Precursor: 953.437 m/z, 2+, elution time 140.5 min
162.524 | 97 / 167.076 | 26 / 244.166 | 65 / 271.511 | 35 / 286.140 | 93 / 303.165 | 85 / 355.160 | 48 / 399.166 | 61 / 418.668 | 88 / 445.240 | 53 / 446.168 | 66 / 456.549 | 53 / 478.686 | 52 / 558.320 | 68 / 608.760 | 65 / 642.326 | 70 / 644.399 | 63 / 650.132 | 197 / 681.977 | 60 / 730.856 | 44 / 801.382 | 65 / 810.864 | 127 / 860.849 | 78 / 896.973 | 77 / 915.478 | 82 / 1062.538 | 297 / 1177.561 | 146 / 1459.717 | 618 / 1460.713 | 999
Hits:
1) ADVC(+57.02)PWDFEEVLSNPK, probability 0.99
PTMs: carbamidomethylation on C4
Calculated monoisotopic mass: 1904.8615 Da
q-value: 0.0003
Precursor neutral mass: 1904.859 Da
Order not fixed by the main ion series: A1-V3, P5-W6, E9-V11, S13-N14, P15-K16
What each peak is:
| m/z | ion |
|---|---|
| 244.166 | y2 |
| 445.240 | y4 |
| 558.320 | y5 |
| 915.478 | y8 |
| 1062.538 | y9 |
| 1177.561 | y10 |
| 1460.713 | y12 |
| 730.856 | y12++ |
| 810.864 | y13++ |
| 286.140 | b3 |
| 446.168 | b4 |
| 399.166 | int PWD |

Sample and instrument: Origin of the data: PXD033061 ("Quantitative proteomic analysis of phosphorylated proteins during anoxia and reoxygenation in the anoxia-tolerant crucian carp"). This sample is of Carassius carassius origin. Sample details: material: brain; extract: phosphopeptides (TiO2 enrichment). The proteins underwent trypsin digestion. Instrument for these spectra: Q Exactive.